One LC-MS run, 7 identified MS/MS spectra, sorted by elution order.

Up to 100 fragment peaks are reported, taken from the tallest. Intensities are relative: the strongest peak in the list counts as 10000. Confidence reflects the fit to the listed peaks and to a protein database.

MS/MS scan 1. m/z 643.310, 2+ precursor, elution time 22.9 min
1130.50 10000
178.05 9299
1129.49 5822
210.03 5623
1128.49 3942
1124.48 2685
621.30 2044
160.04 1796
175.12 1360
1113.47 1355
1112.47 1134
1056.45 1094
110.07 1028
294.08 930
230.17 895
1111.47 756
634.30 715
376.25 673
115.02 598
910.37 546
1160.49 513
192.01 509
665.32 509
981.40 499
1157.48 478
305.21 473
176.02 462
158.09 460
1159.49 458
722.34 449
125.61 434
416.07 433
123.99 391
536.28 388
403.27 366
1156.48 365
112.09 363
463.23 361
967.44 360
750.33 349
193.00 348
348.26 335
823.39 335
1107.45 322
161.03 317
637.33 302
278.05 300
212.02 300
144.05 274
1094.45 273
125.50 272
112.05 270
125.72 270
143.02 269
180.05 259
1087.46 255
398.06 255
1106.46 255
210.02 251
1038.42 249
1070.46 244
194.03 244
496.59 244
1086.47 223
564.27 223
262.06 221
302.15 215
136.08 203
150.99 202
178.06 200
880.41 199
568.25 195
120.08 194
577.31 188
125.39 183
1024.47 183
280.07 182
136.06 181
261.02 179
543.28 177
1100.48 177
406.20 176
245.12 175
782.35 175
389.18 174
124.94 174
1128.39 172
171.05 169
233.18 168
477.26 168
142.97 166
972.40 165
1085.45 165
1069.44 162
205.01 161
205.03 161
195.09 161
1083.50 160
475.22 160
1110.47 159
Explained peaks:
mz,ion
112.09,Imm-R-NH3
158.09,y_1-NH3
175.12,y_1
245.12,y_2-NH3
302.15,y_3-NH3
305.21,whole tag
348.26,a_1
376.25,b_1
389.18,y_4-NH3
406.20,y_4
463.23,y_5
536.28,b_2
564.27,y_6
621.30,y_7
634.30,precursor-H2O²⁺
637.33,a_3
665.32,b_3
722.34,b_4
750.33,y_8
823.39,b_5
880.41,b_6
910.37,y_9
967.44,b_7
1024.47,b_8
Sequence: (tmtpro)-AC(cam)EGTGSGSR - 0.90
Modifications: a TMTpro tag on the N-terminus and carbamidomethylation on C2
Formula: C43[13C]7H85N15[15N]2O20S
Share of listed intensity explained: 15%
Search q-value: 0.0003
Order taken from the database: none

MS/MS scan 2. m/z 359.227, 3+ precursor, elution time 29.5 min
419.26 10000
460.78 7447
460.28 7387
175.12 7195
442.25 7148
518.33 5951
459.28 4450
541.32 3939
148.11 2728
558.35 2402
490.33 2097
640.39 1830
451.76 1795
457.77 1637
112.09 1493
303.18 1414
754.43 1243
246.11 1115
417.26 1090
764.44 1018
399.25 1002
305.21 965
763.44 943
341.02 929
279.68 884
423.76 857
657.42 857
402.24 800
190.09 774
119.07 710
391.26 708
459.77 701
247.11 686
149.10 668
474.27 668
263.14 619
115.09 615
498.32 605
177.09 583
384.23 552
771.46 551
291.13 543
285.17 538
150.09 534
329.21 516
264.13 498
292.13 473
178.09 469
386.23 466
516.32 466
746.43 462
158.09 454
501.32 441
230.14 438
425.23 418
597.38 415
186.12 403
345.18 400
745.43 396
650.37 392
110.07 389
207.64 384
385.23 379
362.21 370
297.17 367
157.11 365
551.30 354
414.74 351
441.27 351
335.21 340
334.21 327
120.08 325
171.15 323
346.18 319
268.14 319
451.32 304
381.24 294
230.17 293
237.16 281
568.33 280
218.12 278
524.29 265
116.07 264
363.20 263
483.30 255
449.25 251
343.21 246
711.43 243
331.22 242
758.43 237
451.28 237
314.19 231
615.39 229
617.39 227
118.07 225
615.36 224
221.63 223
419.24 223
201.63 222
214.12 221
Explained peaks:
mz,ion
112.09,Imm-R-NH3
157.11,y_1-H2O
158.09,y_1-NH3
175.12,y_1
201.63,y_3²⁺
221.63,y_4-NH3²⁺
230.14,y_4²⁺
279.68,y_5²⁺
285.17,int GAR
305.21,whole tag
314.19,y_2-NH3
329.21,y_6²⁺
331.22,y_2
384.23,int VGAR
385.23,y_3-NH3
391.26,a_1
419.26,b_1
441.27,y_4-H2O
442.25,y_4-NH3
451.28,b_6²⁺
459.28,y_4
490.33,a_2
518.33,b_2
541.32,y_5-NH3
558.35,y_5
617.39,b_3
640.39,y_6-NH3
657.42,y_6
Sequence: (tmtpro)-NVVGARR - 0.99
Modifications: a TMTpro tag on the N-terminus
Formula: C39[13C]7H83N15[15N]2O12
Share of listed intensity explained: 50%
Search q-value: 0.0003
Order taken from the database: none

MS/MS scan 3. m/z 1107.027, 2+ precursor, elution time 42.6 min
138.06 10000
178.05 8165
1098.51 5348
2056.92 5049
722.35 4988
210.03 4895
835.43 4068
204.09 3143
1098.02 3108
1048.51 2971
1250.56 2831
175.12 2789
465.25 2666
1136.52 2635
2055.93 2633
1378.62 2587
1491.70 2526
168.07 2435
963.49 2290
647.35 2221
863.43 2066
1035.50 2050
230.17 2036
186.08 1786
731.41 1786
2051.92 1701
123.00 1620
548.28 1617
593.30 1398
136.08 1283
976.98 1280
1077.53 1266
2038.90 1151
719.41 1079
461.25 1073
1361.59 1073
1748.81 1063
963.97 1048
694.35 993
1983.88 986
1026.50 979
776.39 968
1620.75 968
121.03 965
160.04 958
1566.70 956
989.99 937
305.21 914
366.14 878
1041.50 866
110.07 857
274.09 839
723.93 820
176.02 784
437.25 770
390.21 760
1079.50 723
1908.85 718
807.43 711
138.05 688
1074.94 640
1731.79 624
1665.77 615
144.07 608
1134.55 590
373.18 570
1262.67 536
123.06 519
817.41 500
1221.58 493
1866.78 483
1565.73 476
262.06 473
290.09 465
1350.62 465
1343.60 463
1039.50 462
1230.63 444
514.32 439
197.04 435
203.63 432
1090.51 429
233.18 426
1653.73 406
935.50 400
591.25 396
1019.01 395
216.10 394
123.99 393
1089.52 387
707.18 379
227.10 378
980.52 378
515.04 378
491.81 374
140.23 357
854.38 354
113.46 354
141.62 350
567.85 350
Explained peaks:
mz,ion
175.12,y_1
216.10,int SQ
305.21,whole tag
373.18,y_3-NH3
390.21,y_3
437.25,a_1
461.25,y_4
465.25,b_1
548.28,y_5
593.30,b_2
647.35,y_6
694.35,a_3
722.35,b_3
776.39,y_7
807.43,a_4
835.43,b_4
863.43,y_8
935.50,a_5
963.49,b_5
1077.53,b_6
1079.50,y_10
1098.02,precursor-H2O²⁺
1098.51,precursor-NH3²⁺
1134.55,b_7
1136.52,y_11
1221.58,b_8
1250.56,y_12
1350.62,b_9
1361.59,y_13-NH3
1378.62,y_13
1491.70,y_14
1566.70,b_11
1620.75,y_15
1665.77,b_12
1731.79,y_16-NH3
1748.81,y_16
Sequence: (tmtpro)-C(cam)QEIQNGSESEVSASQR - 0.99
Modifications: a TMTpro tag on the N-terminus and carbamidomethylation on C1
Formula: C81[13C]7H146N26[15N]2O36S
Share of listed intensity explained: 42%
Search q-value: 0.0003
Order taken from the database: S15-Q16

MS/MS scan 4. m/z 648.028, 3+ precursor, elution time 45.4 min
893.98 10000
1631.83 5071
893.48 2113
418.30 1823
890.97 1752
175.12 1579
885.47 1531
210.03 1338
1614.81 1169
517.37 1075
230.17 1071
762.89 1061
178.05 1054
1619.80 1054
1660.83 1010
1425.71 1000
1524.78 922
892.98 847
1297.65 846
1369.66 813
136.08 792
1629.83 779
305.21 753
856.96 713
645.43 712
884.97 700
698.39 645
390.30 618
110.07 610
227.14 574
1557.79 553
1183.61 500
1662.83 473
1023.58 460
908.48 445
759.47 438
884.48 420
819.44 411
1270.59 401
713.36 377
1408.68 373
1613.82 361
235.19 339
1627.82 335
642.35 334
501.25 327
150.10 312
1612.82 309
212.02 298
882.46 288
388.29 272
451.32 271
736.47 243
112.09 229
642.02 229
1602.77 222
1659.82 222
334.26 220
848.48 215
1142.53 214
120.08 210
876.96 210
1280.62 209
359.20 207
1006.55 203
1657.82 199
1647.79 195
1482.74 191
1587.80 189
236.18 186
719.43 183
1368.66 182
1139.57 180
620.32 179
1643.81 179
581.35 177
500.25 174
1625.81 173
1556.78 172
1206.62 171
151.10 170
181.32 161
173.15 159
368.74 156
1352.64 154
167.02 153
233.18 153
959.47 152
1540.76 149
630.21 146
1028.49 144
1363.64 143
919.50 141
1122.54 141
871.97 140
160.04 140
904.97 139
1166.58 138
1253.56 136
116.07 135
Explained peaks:
mz,ion
112.09,Imm-R-NH3
175.12,y_1
305.21,whole tag
368.74,y_3²⁺
390.30,a_1
418.30,b_1
517.37,b_2
642.02,precursor-H2O³⁺
642.35,precursor-NH3³⁺
645.43,b_3
713.36,y_9²⁺
719.43,y_3-NH3
736.47,y_3
759.47,b_4
762.89,y_10²⁺
848.48,y_4-NH3
884.48,b_10²⁺
919.50,b_5
1006.55,y_6-NH3
1023.58,y_6
1166.58,y_7-NH3
1183.61,y_7
1206.62,b_8
1280.62,y_8-NH3
1297.65,y_8
1408.68,y_9-NH3
1425.71,y_9
1524.78,y_10
Sequence: (tmtpro)-IVQNC(cam)GTEK(tmtpro)ER - 0.99
Modifications: a TMTpro tag on the N-terminus, carbamidomethylation on C5 and a TMTpro tag on K9
Formula: C69[13C]14H142N20[15N]4O26S
Share of listed intensity explained: 25%
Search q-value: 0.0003
Order taken from the database: G6-E8, K9-E10

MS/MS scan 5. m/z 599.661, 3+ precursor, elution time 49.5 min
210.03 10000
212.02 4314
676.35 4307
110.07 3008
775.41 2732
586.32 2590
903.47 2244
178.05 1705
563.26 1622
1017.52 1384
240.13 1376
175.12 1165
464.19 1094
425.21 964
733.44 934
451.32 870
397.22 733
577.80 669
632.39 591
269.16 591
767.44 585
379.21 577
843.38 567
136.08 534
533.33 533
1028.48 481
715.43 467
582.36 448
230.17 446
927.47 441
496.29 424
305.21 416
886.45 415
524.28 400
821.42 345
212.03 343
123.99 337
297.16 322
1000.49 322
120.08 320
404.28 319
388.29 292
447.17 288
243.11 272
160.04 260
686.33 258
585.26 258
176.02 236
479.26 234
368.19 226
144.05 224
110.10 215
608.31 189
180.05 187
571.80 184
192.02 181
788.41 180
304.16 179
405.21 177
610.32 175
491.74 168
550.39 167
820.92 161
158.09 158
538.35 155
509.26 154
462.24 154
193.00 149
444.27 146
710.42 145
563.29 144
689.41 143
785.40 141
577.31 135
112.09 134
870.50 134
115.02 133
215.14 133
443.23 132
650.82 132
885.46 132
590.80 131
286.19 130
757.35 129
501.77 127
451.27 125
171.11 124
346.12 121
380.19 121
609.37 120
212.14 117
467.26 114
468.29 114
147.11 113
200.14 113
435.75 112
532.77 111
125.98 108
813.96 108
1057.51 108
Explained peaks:
mz,ion
110.07,Imm-H
305.21,whole tag
404.28,b_1
435.75,b_5²⁺
451.32,y_1
532.77,y_6²⁺
533.33,b_2
582.36,y_2
608.31,b_8²⁺
632.39,b_3
710.42,y_3
715.43,b_4-H2O
733.44,b_4
767.44,y_4
870.50,b_5
927.47,y_5
Sequence: (tmtpro)-VEVTHC(cam)GQMK(tmtpro) - 0.90
Modifications: a TMTpro tag on the N-terminus, carbamidomethylation on C6 and a TMTpro tag on K10
Formula: C64[13C]14H131N17[15N]4O22S2
Share of listed intensity explained: 15%
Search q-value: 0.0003
Order taken from the database: none

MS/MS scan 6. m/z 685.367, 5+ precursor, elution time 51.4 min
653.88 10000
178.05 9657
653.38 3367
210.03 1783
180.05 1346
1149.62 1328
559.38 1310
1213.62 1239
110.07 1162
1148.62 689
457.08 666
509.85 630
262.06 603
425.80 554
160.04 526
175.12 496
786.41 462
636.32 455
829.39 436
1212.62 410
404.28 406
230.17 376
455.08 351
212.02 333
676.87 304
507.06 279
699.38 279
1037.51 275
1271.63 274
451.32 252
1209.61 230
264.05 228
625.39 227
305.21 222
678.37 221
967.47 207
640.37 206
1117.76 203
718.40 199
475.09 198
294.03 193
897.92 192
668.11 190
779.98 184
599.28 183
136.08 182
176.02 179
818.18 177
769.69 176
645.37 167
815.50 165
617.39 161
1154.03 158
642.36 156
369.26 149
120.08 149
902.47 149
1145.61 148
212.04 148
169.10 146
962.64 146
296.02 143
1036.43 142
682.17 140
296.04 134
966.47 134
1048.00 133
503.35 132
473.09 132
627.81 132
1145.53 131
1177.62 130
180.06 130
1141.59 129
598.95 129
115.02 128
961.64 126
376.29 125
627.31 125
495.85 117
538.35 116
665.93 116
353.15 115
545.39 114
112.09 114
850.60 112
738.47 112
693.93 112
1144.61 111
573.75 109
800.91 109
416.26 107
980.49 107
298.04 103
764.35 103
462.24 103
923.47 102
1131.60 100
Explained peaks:
mz,ion
110.07,Imm-H
112.09,Imm-R-NH3
175.12,y_1
305.21,whole tag
369.26,b_1²⁺
416.26,y_3
425.80,b_2²⁺
462.24,y_8²⁺
509.85,b_4²⁺
559.38,b_5²⁺
598.95,y_17³⁺
599.28,y_17³⁺ 13C
627.31,y_12-H2O²⁺
627.81,y_12-H2O²⁺ 13C
636.32,y_12²⁺
642.36,y_5
699.38,y_6
786.41,y_7
829.39,y_16²⁺
850.60,b_2
897.92,y_17²⁺
923.47,y_8
980.49,y_9
1037.51,y_10
1048.00,y_21²⁺
1117.76,b_5
1271.63,y_12
Sequence: (tmtpro)-K(tmtpro)IPAVPNGTAAHGEAEPHGGHSGPELQR - 0.90
Modifications: a TMTpro tag on the N-terminus and a TMTpro tag on K1
Formula: C136[13C]14H238N42[15N]4O45
Share of listed intensity explained: 17%
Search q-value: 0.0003
Order taken from the database: P3-A4, P6-N7, G8-A11, G13-E16, P17-H18, P24-E25, L26-Q27

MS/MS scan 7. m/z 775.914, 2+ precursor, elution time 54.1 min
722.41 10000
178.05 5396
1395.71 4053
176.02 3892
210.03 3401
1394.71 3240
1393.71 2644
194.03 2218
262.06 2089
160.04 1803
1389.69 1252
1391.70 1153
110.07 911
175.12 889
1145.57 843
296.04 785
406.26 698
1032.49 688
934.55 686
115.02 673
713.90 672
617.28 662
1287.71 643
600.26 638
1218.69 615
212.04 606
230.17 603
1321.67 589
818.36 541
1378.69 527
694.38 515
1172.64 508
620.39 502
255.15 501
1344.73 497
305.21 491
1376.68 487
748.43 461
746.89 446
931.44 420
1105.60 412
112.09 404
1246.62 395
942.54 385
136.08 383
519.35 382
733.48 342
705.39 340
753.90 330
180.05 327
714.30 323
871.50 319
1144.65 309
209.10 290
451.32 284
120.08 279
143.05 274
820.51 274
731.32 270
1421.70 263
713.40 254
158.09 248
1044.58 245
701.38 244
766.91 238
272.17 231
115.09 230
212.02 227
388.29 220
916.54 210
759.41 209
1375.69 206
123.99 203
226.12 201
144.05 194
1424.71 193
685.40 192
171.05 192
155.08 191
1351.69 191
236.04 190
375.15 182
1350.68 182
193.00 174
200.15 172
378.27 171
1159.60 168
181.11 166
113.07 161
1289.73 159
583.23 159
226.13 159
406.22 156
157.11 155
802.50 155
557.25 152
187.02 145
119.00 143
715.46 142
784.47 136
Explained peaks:
mz,ion
112.09,Imm-R-NH3
157.11,y_1-H2O
158.09,y_1-NH3
175.12,y_1
305.21,whole tag
375.15,y_3-NH3
378.27,a_1
406.26,b_1
519.35,b_2
600.26,y_5-NH3
617.28,y_5
620.39,b_3
714.30,y_6-NH3
715.46,b_4-H2O
731.32,y_6
733.48,b_4
766.91,precursor-H2O²⁺
802.50,b_5-H2O
818.36,y_7
820.51,b_5
916.54,b_6-H2O
931.44,y_8
934.55,b_6
1032.49,y_9
1145.57,y_10
Sequence: (tmtpro)-TLTISNPQGC(cam)R - 0.90
Modifications: a TMTpro tag on the N-terminus and carbamidomethylation on C10
Formula: C58[13C]7H112N18[15N]2O21S
Share of listed intensity explained: 15%
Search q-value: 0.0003
Order taken from the database: P7-C10

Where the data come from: Organisms in this study: Acyrthosiphon pisum and Mus musculus. Sample details: material: tissue membrane protein fraction (pooled TMT mix of six tissues); tmt channels: kidney, heart, brain, liver, brown adipose tissue, white adipose tissue (2 replicates each), tissue mixture; extract: SDC-ACE enriched de-palmitoylated peptides; method: TMTpro labelling, high pH RP fractionation, Orbitrap Exploris 480, HCD; fraction: high pH fraction 05. Protein cleavage by trypsin. Ions fragmented via HCD.